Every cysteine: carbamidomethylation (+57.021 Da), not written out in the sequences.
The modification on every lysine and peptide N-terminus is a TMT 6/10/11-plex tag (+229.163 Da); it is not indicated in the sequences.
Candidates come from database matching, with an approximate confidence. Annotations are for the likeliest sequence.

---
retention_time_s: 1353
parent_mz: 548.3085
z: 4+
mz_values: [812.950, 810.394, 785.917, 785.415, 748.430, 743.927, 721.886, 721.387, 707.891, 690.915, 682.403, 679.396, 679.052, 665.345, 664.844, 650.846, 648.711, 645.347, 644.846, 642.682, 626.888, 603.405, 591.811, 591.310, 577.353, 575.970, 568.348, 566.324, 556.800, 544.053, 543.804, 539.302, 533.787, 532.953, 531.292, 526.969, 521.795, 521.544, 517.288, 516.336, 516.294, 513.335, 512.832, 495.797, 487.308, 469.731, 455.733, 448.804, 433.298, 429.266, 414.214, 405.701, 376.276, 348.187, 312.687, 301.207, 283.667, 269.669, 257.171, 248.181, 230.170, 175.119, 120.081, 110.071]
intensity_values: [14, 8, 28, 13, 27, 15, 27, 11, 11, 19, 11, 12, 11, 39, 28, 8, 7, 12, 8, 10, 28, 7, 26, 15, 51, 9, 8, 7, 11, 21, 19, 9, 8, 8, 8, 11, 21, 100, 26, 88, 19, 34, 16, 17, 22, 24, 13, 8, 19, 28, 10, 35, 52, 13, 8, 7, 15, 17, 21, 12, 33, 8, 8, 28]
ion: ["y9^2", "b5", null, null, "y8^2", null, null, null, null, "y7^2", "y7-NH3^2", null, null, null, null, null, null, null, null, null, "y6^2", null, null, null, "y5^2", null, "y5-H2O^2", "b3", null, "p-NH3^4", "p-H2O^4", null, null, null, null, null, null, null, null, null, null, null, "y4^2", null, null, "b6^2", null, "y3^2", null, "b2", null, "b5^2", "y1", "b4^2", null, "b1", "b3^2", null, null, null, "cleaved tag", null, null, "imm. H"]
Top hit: AQHEDQVEQYKK (secure, 99%)
Mods: only the fixed ones; Molecular formula: C88[13C]12H159N22[15N]3O29; Theoretical neutral mass: 2189.2049 Da; Explained intensity: 37%; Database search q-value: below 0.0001; Stretches of unproven order: Y10-K11

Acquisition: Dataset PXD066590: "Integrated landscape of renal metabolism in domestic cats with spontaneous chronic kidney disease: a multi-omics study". Source organism: Felis catus. Conditions of this sample: material: kidney medulla. The protein sample was treated with trypsin for digestion. Instrument | Orbitrap Fusion Lumos.